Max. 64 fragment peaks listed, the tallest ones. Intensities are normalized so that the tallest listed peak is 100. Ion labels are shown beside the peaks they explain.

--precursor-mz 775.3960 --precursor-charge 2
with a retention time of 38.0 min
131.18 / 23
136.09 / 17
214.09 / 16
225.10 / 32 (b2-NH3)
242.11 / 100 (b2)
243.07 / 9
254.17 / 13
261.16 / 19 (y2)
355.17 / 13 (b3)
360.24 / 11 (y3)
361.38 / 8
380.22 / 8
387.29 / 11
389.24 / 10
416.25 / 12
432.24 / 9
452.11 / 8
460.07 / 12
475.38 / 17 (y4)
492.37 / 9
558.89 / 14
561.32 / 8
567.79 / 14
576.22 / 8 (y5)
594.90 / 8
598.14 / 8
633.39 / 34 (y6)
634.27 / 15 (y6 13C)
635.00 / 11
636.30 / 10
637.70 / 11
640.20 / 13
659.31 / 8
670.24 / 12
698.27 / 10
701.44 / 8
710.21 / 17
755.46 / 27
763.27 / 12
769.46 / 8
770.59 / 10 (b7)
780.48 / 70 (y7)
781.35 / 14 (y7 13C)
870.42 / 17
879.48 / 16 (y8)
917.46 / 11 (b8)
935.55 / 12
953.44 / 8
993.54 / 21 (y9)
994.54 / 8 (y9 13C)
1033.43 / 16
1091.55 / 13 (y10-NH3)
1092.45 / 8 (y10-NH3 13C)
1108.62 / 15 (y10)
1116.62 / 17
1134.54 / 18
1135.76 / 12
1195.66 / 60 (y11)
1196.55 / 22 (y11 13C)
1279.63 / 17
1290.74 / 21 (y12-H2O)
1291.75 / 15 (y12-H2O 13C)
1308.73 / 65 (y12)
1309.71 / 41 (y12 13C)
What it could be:
1. IQLSDNVFGTDVNK [0.99]
Modifications: none; Calculated mass: 1548.7784 Da; Precursor error: -0.6 ppm; Explained intensity: 58%; Cleavages seen: 11 of 13; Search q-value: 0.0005; Source protein: Large ribosomal subunit protein uL4 (rplD, B8I7Y0); Taxon: Ruminiclostridium cellulolyticum; Residues the ladder does not order: I1-Q2, N13-K14

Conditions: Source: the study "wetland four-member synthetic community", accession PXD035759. Sample conditions: organism: Ruminiclostridium cellulolyticum + Desulfovibrio vulgaris + Methanospirillum hungatei + Methanosaeta concilii; strain: H10 + Hildenborough + JF-1 + GP6; material: cells (quad-culture cell pellet); medium: modified VM medium with 10 g/L cellulose. The proteins were cleaved with trypsin. Instrument: LTQ Orbitrap Elite; fragmentation: HCD. The fragment scans are low resolution (about ±0.5 m/z).